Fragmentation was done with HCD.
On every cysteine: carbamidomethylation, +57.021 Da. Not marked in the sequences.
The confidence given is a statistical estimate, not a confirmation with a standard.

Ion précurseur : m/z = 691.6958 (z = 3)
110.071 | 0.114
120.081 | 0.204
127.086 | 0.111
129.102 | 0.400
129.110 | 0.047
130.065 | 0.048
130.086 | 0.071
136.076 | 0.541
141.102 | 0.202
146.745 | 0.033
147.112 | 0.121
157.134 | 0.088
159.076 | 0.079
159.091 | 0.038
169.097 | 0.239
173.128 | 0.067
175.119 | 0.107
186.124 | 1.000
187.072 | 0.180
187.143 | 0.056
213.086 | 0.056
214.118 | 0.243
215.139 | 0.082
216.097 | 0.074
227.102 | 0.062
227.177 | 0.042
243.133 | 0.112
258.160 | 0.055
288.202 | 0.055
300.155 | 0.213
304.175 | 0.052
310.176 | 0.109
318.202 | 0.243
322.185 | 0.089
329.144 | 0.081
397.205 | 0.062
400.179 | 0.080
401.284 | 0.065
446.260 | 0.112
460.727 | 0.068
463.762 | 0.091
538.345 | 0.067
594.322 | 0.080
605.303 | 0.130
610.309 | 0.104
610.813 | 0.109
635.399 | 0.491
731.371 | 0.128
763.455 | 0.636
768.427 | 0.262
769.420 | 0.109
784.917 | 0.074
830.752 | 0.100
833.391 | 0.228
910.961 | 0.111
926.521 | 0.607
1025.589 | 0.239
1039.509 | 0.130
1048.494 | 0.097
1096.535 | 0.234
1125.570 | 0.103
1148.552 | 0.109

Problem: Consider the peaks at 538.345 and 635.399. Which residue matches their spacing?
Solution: It works out to 97.054, which fits proline (P) (residue mass 97.053).

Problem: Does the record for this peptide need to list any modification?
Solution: No, none.

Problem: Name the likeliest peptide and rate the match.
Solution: LAHPDAPMSQVYGAPHLLR
Probability correct: 99%

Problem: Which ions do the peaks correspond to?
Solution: immonium H 110.071, immonium Y 136.076, internal AP-28 141.102, a2 157.134, internal DA-28 159.076, internal AP 169.097, y1 175.119, internal DA 187.072, internal PD 213.086, internal SQ 216.097, internal LL 227.177, y2 288.202, b3-18 304.175, y5^2+ 318.202, b3 322.185, y3 401.284, y8^2+ 463.762, y4 538.345, b6 605.303, y5 635.399, y7 763.455, b8 833.391, y8 926.521, y9 1025.589, b10 1048.494